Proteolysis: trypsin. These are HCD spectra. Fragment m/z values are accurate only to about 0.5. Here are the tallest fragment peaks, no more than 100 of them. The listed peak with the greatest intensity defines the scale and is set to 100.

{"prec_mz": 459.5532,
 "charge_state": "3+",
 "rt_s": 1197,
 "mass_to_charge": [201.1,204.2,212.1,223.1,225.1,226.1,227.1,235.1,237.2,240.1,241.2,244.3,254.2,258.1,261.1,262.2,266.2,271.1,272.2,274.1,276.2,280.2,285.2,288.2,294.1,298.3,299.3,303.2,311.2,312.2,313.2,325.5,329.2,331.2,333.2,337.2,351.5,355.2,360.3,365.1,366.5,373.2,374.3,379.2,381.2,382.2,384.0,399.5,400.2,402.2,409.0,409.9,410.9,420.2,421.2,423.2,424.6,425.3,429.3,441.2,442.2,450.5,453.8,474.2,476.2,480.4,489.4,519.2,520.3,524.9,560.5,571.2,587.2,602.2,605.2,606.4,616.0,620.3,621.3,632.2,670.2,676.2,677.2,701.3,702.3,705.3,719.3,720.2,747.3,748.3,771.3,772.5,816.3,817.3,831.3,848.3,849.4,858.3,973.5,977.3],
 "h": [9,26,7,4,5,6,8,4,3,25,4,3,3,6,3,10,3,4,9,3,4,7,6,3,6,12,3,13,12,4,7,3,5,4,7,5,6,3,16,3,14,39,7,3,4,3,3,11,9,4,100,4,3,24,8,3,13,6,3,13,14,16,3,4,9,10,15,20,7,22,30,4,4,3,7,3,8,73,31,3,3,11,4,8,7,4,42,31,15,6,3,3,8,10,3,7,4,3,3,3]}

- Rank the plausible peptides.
  EQAAEFGRDPEK - 0.99

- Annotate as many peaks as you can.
  276.2 [y2], 373.2 [y3], 701.3 [y6], 424.6 [y7(2+)], 489.4 [y8(2+)], 524.9 [y9(2+)], 560.5 [y10(2+)], 329.2 [b3], 676.2 [b6], 616.0 [b11(2+)], 480.4 [y8-H2O(2+)], 240.1 [b2-H2O], 311.2 [b3-H2O], 374.3 [y3+i], 677.2 [b6+i]

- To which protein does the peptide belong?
  N-acetyl-S-(2-succino)cysteine monooxygenase (scmK, P54950), residues 254 to 265.

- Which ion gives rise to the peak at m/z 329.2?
  It is b3 at m/z 329.2: the first 3 residues (EQA), charge 1+.

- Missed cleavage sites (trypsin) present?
  1 left uncut: after R8.